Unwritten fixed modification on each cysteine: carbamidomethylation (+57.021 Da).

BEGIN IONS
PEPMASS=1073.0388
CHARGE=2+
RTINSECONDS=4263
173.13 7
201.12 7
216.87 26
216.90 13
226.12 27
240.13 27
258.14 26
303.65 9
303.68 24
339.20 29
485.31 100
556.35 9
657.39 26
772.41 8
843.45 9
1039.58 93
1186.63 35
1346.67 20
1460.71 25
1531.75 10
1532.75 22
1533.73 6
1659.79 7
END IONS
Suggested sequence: GVTVEQANCFPVADTAPQIK
Certainty: confident, 99%
Alternatives: -
Modified residues: only the fixed ones
Molecular formula: C93H149N25O31S
Error: +2.7 ppm
Intensity explained: 82%
Backbone bonds with an ion: 12 of 19
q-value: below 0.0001
Taxon: Streptococcus mutans
Explained peaks: {"173.13": "internal VT-CO", "201.12": "internal VT", "226.12": "internal PQ", "240.13": "b3-H2O", "258.14": "b3", "339.20": "b4-H2O", "485.31": "y4", "556.35": "y5", "657.39": "y6", "772.41": "y7", "843.45": "y8", "1039.58": "y10", "1186.63": "y11", "1346.67": "y12", "1460.71": "y13", "1531.75": "y14", "1659.79": "y15"}

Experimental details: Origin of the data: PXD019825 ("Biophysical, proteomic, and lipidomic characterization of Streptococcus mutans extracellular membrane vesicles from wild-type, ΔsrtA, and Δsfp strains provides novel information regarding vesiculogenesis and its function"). Sample organism: Streptococcus mutans serotype C. Experimental condition: material: cytoplasmic membrane; medium: Terleckyj defined medium; genotype: wild type. The protein sample was treated with trypsin for digestion. Mass spectrometer used: Q Exactive HF.